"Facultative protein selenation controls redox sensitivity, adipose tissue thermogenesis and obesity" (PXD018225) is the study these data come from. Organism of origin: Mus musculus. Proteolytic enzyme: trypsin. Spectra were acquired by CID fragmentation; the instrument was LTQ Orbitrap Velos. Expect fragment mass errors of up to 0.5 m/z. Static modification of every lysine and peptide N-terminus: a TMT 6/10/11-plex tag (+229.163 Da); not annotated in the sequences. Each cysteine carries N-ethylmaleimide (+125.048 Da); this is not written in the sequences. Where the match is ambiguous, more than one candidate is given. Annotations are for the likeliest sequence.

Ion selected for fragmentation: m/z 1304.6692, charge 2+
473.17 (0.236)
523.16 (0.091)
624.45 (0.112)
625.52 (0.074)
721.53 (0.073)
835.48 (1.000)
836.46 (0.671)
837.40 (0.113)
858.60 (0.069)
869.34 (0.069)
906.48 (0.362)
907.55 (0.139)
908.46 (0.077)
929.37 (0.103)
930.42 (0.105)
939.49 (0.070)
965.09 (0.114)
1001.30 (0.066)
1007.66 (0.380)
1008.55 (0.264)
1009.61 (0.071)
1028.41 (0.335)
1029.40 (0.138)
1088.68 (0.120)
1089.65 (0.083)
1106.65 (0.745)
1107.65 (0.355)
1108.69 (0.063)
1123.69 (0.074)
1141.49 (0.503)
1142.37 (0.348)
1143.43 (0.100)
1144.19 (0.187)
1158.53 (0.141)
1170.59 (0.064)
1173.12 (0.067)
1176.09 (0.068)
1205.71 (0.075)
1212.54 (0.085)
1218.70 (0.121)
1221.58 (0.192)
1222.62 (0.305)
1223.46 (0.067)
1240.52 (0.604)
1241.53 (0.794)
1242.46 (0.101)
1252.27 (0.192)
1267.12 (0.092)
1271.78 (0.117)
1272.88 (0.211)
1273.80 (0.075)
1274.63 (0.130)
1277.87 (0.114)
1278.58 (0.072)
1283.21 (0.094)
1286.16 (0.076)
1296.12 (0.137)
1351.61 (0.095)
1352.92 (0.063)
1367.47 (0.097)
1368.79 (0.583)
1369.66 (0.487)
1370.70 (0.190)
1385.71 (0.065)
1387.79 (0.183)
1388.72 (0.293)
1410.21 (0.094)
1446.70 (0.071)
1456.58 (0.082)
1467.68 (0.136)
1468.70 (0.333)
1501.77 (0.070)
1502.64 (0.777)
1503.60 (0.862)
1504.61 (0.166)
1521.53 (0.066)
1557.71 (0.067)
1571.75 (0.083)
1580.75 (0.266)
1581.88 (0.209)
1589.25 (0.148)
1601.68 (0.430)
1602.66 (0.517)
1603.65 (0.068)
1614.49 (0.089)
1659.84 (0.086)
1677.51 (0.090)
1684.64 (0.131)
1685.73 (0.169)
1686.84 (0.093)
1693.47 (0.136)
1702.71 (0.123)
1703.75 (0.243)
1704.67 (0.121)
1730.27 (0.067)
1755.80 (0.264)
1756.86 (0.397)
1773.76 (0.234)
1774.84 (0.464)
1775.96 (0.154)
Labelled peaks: 624.45 is y(3); 835.48 is y(5); 906.48 is y(6); 1007.66 is y(7); 1106.65 is y(8); 1221.58 is y(9); 1368.79 is y(10); 1467.68 is y(11); 1580.75 is y(12); 473.17 is b(3); 929.37 is b(5); 1028.41 is b(6); 1141.49 is b(7); 1240.52 is b(8); 1502.64 is b(10); 1601.68 is b(11); 1702.71 is b(12); 1773.76 is b(13); 1088.68 is y(8)-H2O; 1222.62 is b(8)-H2O; 1755.80 is b(13)-H2O; 1212.54 is a(8); 836.46 is y(5) 13C; 907.55 is y(6) 13C; 1008.55 is y(7) 13C; 1029.40 is b(6) 13C; 1089.65 is y(8)-H2O 13C; 1107.65 is y(8) 13C; 1142.37 is b(7) 13C; 1223.46 is b(8)-H2O 13C; 1369.66 is y(10) 13C; 1503.60 is b(10) 13C; 1581.88 is y(12) 13C; 1602.66 is b(11) 13C
Sequences that fit:
  GADCCVLVFDVTAPNTFK (confidence 99%)
Modified residues: only the fixed ones | Mass error: +4.6 ppm | Matched intensity: 58% | Cleavages seen: 11 of 17 | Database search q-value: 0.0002 | Precursor neutral mass: 2607.324 Da | Order taken from the database: G1-D3, P14-N15, T16-K18